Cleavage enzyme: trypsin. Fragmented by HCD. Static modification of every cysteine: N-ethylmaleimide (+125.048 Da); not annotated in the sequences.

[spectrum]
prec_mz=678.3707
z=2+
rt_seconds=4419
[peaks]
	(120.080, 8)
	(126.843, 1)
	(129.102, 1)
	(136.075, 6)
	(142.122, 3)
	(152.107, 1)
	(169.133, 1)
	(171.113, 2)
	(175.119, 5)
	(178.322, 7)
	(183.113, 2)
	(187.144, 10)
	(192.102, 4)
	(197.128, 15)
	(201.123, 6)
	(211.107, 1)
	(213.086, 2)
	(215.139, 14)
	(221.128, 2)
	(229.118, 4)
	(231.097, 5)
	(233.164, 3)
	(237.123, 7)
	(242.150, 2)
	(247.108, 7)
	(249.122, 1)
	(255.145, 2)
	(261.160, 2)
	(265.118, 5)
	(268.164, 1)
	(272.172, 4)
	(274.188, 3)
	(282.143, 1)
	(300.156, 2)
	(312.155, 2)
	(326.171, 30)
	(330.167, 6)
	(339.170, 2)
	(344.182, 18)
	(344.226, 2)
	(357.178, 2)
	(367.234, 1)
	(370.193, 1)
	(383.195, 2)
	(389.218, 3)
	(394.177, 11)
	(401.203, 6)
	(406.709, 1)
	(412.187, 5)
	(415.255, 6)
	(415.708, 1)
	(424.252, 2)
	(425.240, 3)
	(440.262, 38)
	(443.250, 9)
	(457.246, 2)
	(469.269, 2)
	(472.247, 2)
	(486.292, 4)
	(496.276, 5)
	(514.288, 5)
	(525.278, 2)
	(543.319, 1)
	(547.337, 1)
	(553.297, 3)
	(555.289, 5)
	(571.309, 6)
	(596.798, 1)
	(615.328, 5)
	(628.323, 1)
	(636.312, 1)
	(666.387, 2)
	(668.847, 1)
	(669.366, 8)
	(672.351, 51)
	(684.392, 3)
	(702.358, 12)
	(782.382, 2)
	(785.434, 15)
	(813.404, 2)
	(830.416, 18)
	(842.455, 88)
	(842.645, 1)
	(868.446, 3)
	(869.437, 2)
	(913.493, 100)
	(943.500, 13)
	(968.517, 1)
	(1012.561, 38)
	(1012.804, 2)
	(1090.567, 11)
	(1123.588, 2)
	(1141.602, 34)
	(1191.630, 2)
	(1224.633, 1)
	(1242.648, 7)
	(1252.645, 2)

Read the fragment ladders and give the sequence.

The 2+ precursor at m/z 678.3707 corresponds to a neutral mass of 1354.727 Da.

From a start of water plus a proton (19.018), the y ions read from the C-terminal end:
y1 175.119: +156.101 = R
y2 274.188: +99.069 = V
y4 615.328: +341.140 = perhaps C(+125.05) + L/I (order unknown)
y5 672.351: +57.023 = G
y6 785.434: +113.083 = L/I
y7 842.455: +57.021 = G
y8 913.493: +71.038 = A
y9 1012.561: +99.068 = V
y10 1141.602: +129.041 = E
y11 1242.648: +101.046 = T
From the end of the y ladder to the whole peptide (MH+): 113.09 = L/I

b ions, from the N-terminus, starting at a proton (1.007):
b2 215.139: +214.132 = perhaps L/I + T (order unknown)
b3 344.182: +129.043 = E
b4 443.250: +99.068 = V
b5 514.288: +71.038 = A
b6 571.309: +57.021 = G
b7 684.392: +113.083 = L/I

Combined: LTEVAGLG[341.140 Da]VR. These steps give only the mass of each gap. Mass does not tell L from I, so L stands for either.

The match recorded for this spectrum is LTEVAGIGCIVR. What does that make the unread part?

341.140 = C[Nethylmaleimide]I (calculated 341.141)
Calculated mass 1354.728 Da; observed 1354.727 Da.

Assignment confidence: confident, 99%
Annotated peaks:
171.113 int. VA
175.119 y1
187.144 a2
197.128 b2-H2O
201.123 int. EV-CO
211.107 int. EV-H2O
213.086 int. TE-H2O
215.139 b2
229.118 int. EV
231.097 int. TE
242.150 int. AGI
274.188 y2
282.143 int. EVA-H2O
300.156 int. EVA
312.155 int. TEV-H2O
326.171 b3-H2O
330.167 int. TEV
344.182 b3
357.178 int. EVAG
401.203 int. TEVA
415.255 a4
425.240 b4-H2O
443.250 b4
457.246 y8++
486.292 a5
496.276 b5-H2O
514.288 b5
553.297 b6-H2O
571.309 b6
615.328 y4
666.387 b7-H2O
669.366 parent-H2O++
672.351 y5
684.392 b7
785.434 y6
842.455 y7
913.493 y8
1012.561 y9
1123.588 y10-H2O
1141.602 y10
1224.633 y11-H2O
1242.648 y11
Likely co-fragmented peptide: YTFLQFDPAPR, charge 2, m/z 677.84; its peaks: b2 265.118, y2 272.172, b3 412.187, y4 440.262, y5 555.289, y6 702.358, y7 830.416, y8 943.500, y9 1090.567